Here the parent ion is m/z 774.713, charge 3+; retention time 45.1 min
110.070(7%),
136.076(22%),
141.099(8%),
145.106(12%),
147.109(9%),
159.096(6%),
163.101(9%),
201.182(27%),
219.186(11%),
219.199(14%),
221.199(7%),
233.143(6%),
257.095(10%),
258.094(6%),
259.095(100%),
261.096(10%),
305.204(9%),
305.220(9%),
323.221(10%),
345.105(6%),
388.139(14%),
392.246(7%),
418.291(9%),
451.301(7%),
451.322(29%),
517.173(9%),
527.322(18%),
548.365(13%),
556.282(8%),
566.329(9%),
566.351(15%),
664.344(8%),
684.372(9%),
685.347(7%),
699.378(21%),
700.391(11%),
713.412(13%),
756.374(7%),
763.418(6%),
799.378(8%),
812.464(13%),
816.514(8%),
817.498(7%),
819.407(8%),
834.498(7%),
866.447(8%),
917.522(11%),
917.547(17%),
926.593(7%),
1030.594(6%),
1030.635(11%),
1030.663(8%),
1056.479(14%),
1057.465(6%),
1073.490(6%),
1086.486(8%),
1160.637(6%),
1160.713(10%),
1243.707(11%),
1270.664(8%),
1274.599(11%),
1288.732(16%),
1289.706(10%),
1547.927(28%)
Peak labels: 136.08 is immonium Y, 451.32 is y1+, 556.28 is b5+, 566.35 is y2+, 713.41 is y3+, 819.41 is y11++, 1056.48 is b10-NH3+, 1073.49 is b10+
Top candidate: INDNVEAPYGYMELFDK[+304.2054], probability 0.85
PTMs: an iTRAQ 8-plex tag on K17; Formula: C98[13C]7H156N23[15N]O33S; Calculated mass: 2321.1193 Da; Explained intensity: 15%; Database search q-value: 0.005; Order not shown by the fragments: I1-V5, A7-G10, Y11-L14

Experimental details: The sample analysed here came from Arachis hypogaea. Sample conditions: run type: fraction series; material: shell; extract: high-pH reversed-phase peptide fraction; itraq channels: mixed treatment conditions. Proteolytic enzyme: trypsin. What were the spectra measured on? TripleTOF 5600.